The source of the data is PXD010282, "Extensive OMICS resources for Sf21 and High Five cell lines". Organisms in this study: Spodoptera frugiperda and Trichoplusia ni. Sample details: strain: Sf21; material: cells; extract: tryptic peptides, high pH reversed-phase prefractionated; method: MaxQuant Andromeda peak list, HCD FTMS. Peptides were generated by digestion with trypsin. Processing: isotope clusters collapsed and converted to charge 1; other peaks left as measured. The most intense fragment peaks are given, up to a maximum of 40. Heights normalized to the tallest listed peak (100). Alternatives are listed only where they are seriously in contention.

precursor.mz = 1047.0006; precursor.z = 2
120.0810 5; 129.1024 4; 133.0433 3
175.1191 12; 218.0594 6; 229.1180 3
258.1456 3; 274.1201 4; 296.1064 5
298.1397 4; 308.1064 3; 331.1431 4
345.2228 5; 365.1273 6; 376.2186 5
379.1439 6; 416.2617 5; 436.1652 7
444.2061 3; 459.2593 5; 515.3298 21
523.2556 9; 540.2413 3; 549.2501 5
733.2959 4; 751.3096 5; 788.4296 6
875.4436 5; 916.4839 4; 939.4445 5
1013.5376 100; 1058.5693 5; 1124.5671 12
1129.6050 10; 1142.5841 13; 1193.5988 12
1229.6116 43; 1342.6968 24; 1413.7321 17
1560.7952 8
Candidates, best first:
- N(+0.98)SIGC(+57.02)FALSEPGAGTDVAGIR, probability 95%
PTMs: deamidation on N1 and carbamidomethylation on C5 | Formula: C88H141N25O32S | Calculated monoisotopic mass: 2091.9895 Da | Error: -1.4 ppm | Backbone bonds with an ion: 12 of 20 | Precursor neutral mass: 2091.987 Da | Order not fixed by the main ion series: N1-C5, G12-A13, G14-D16, G19-I20
Peak labels: 1013.5376 = y11; 1229.6116 = y13; 1342.6968 = y14; 515.3298 = y5; 1413.7321 = y15; 1142.5841 = y12; 175.1191 = y1; 1124.5671 = y12-H2O; 1560.7952 = y16; 436.1652 = int(GC(+57.02)FA); 379.1439 = int(C(+57.02)FA); 788.4296 = y8; 218.0594 = int(GC(+57.02)); 365.1273 = int(GC(+57.02)F); 120.0810 = immonium F; 751.3096 = b7; 416.2617 = y4; 345.2228 = y3; 916.4839 = y10; 733.2959 = b7-H2O; 298.1397 = b3-H2O; 331.1431 = int(IGC(+57.02)); 258.1456 = int(SIG); 308.1064 = int(C(+57.02)F); 133.0433 = immonium C(cam)